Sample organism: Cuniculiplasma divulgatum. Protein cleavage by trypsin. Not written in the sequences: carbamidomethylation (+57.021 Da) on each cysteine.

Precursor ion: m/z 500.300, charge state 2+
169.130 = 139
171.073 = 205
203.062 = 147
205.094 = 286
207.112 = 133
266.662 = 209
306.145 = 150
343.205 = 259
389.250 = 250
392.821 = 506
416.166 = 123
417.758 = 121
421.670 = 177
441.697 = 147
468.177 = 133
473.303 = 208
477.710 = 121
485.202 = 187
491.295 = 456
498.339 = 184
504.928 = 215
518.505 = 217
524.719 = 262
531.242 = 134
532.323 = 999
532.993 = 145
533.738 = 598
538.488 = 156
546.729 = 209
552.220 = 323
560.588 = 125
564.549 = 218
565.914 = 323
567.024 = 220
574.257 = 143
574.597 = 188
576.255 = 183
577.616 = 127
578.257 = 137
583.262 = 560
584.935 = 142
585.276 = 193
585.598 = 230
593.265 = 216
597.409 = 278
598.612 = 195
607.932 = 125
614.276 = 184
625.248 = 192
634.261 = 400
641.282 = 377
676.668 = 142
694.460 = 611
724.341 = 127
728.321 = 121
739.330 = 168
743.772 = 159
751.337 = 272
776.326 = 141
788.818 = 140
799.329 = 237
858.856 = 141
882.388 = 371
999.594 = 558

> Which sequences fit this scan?
FGTPVIRPL [0.95]

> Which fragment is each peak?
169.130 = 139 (n/a)
171.073 = 205 (n/a)
203.062 = 147 (n/a)
205.094 = 286 (b2)
207.112 = 133 (n/a)
266.662 = 209 (n/a)
306.145 = 150 (b3)
343.205 = 259 (n/a)
389.250 = 250 (y7-H2O²⁺)
392.821 = 506 (n/a)
416.166 = 123 (n/a)
417.758 = 121 (y8-H2O²⁺)
421.670 = 177 (n/a)
441.697 = 147 (n/a)
468.177 = 133 (n/a)
473.303 = 208 (n/a)
477.710 = 121 (n/a)
485.202 = 187 (n/a)
491.295 = 456 (prec-H2O²⁺)
498.339 = 184 (y4)
504.928 = 215 (n/a)
518.505 = 217 (n/a)
524.719 = 262 (n/a)
531.242 = 134 (n/a)
532.323 = 999 (n/a)
532.993 = 145 (n/a)
533.738 = 598 (n/a)
538.488 = 156 (n/a)
546.729 = 209 (n/a)
552.220 = 323 (n/a)
560.588 = 125 (n/a)
564.549 = 218 (n/a)
565.914 = 323 (n/a)
567.024 = 220 (n/a)
574.257 = 143 (n/a)
574.597 = 188 (n/a)
576.255 = 183 (n/a)
577.616 = 127 (n/a)
578.257 = 137 (n/a)
583.262 = 560 (n/a)
584.935 = 142 (n/a)
585.276 = 193 (n/a)
585.598 = 230 (n/a)
593.265 = 216 (n/a)
597.409 = 278 (y5)
598.612 = 195 (n/a)
607.932 = 125 (n/a)
614.276 = 184 (n/a)
625.248 = 192 (n/a)
634.261 = 400 (n/a)
641.282 = 377 (n/a)
676.668 = 142 (n/a)
694.460 = 611 (y6)
724.341 = 127 (n/a)
728.321 = 121 (n/a)
739.330 = 168 (n/a)
743.772 = 159 (n/a)
751.337 = 272 (n/a)
776.326 = 141 (n/a)
788.818 = 140 (n/a)
799.329 = 237 (n/a)
858.856 = 141 (n/a)
882.388 = 371 (n/a)
999.594 = 558 (prec)

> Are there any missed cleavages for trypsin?
None.